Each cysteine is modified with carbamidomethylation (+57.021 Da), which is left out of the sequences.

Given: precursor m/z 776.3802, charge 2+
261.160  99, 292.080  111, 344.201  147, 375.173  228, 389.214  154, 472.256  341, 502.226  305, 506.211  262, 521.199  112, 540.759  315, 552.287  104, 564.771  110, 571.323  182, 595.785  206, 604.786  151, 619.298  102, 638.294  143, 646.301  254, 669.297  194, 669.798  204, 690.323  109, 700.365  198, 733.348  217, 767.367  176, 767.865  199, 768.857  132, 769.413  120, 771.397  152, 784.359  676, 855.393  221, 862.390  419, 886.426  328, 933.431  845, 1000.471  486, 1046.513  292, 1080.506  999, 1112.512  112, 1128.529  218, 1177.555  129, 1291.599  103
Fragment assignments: 344.20 is b_3+; 472.26 is b_4+; 502.23 is y_4+; 540.76 is y_10++; 552.29 is b_5-NH3+; 595.79 is y_11-H2O++; 604.79 is y_11++; 669.30 is y_6-H2O+; 767.37 is precursor-H2O++; 767.87 is precursor-NH3++; 784.36 is y_7+; 855.39 is y_8+; 1080.51 is y_10+
Putative peptide: VMLQPQAPGQPDDR
Probability: 80%
Alternative assignments: none
Precursor neutral mass: 1550.746 Da

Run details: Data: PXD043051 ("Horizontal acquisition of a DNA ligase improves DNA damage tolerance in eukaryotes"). Species: Adineta vaga. Experimental condition: material: whole animal soluble protein extract. The protein sample was treated with trypsin for digestion. Which instrument? timsTOF Pro.